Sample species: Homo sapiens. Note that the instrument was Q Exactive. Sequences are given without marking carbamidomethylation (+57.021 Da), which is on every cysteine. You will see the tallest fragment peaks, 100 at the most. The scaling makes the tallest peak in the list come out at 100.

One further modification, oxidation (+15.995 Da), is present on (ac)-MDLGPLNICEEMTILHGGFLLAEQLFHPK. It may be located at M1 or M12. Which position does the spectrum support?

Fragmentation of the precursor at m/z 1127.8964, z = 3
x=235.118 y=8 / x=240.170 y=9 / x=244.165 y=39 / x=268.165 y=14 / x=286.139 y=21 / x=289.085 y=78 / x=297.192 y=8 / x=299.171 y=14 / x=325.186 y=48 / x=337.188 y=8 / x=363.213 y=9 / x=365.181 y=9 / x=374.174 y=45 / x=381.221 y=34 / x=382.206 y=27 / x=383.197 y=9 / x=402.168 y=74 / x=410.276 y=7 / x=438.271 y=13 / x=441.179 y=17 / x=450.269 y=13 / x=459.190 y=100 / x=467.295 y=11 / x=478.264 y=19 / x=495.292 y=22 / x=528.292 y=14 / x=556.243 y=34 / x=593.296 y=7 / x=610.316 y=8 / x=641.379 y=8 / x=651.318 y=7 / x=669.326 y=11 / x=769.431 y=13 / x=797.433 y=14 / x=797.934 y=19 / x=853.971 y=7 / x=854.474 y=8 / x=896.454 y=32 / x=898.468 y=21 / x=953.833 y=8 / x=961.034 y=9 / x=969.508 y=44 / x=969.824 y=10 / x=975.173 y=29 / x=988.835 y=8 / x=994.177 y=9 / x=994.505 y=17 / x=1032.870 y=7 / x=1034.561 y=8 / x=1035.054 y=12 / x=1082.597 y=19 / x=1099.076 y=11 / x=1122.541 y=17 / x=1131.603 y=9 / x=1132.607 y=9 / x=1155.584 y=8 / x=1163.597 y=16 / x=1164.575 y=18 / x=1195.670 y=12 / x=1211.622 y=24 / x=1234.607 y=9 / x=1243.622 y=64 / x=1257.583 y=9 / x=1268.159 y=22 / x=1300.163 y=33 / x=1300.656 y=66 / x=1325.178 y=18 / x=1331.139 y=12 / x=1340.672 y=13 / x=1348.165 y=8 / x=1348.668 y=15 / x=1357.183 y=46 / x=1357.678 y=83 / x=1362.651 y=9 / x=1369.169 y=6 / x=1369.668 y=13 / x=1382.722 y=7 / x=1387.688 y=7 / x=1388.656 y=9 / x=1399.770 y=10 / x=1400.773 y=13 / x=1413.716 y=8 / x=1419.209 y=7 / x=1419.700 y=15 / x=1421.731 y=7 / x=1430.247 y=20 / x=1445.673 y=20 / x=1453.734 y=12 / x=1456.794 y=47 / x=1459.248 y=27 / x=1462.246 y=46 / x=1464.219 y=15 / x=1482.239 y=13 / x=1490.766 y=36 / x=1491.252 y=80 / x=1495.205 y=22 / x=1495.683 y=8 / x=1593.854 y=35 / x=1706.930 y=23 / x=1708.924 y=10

The modification resides on M12; written in full, (ac)-MDLGPLNICEEM(ox)TILHGGFLLAEQLFHPK. Localization to M12 is in line with b2 at 289.085, b3 at 402.168 and b4 at 459.190; localization to M1 is not.

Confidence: 99%
Peak annotations:
235.118	int HP
244.165	y2
268.165	int LGP
286.139	int DLG
289.085	b2
325.186	int PLN
363.213	y3-H2O
374.174	a3
381.221	y3
382.206	int GPLN
383.197	int DLGP
402.168	b3
438.271	int PLNI
441.179	b4-H2O
459.190	b4
528.292	y4
556.243	b5
641.379	y5
651.318	b6-H2O
669.326	b6
769.431	y6
797.433	y14 2+
797.934	y14 2+ isotope
853.971	y15 2+
854.474	y15 2+ isotope
896.454	b8
898.468	y7
961.034	y17 2+
969.508	y8
994.177	y26 3+
994.505	y26 3+ isotope
1034.561	y18 2+
1035.054	y18 2+ isotope
1082.597	y9
1099.076	y19 2+
1131.603	y20-CH4SO 2+
1163.597	y20 2+
1195.670	y10
1211.622	y21-CH4SO 2+
1234.607	y21-H2O 2+
1243.622	y21 2+
1268.159	y22-CH4SO 2+
1300.163	y22 2+
1300.656	y22 2+ isotope
1325.178	y23-CH4SO 2+
1348.165	y23-H2O 2+
1348.668	y23-NH3 2+
1357.183	y23 2+
1357.678	y23 2+ isotope
1362.651	b24-NH3 2+
1399.770	y12
1400.773	y12 isotope
1413.716	y24 2+
1430.247	y25-CH4SO 2+
1453.734	y25-NH3 2+
1456.794	y13
1462.246	y25 2+
1482.239	y26-NH3 2+
1490.766	y26 2+
1491.252	y26 2+ isotope
1593.854	y14
1706.930	y15